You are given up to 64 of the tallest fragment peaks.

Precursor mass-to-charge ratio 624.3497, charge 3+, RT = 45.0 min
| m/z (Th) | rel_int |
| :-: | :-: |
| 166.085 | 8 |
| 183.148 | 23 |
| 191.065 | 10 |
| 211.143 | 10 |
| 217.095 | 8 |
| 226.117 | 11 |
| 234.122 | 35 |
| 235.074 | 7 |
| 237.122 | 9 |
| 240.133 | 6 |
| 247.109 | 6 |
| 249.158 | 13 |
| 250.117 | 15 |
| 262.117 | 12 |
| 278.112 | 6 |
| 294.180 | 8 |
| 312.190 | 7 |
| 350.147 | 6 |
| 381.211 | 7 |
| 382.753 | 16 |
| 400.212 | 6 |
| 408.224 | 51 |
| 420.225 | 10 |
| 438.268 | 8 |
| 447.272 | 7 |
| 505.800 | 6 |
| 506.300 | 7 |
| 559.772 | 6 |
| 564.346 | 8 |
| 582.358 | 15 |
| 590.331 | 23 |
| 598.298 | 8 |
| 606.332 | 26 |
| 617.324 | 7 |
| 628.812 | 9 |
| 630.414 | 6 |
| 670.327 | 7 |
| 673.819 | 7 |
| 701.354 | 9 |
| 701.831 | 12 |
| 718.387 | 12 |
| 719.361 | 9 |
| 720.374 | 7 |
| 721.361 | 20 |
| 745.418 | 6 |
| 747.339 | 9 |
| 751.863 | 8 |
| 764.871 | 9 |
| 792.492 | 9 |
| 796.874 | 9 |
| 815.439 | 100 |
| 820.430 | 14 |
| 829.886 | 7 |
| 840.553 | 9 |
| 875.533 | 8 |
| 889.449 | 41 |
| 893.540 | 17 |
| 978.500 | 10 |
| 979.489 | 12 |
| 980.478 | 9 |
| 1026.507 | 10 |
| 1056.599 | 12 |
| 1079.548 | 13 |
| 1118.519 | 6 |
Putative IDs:
1. [-18.0106]-EKKLTPITYPQGLAMAK (0.55)
Measured neutral mass: 1870.027 Da
Peak identities: 240.133: b2; 294.180: internal-LTP-H2O; 312.190: internal-LTP; 408.224: y8++; 420.225: y4; 438.268: b8-H2O++; 447.272: b8++; 564.346: b5-H2O; 582.358: b5; 590.331: y6; 598.298: internal-PQGLAM; 701.354: y7-NH3; 718.387: y7; 792.492: b7; 815.439: y8; 875.533: b8-H2O; 893.540: b8; 978.500: y9; 1056.599: b9; 1079.548: y10

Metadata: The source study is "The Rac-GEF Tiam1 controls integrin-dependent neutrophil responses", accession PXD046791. Sample from Mus musculus. Sample conditions: material: neutrophils; treatment: fMLP; bait GST-Rac1-G15A; extract: GST-Rac1-G15A pull-down, high-pH reversed-phase fractions. The protease here was trypsin. Fragmentation by HCD; spectra measured on Orbitrap Fusion Lumos.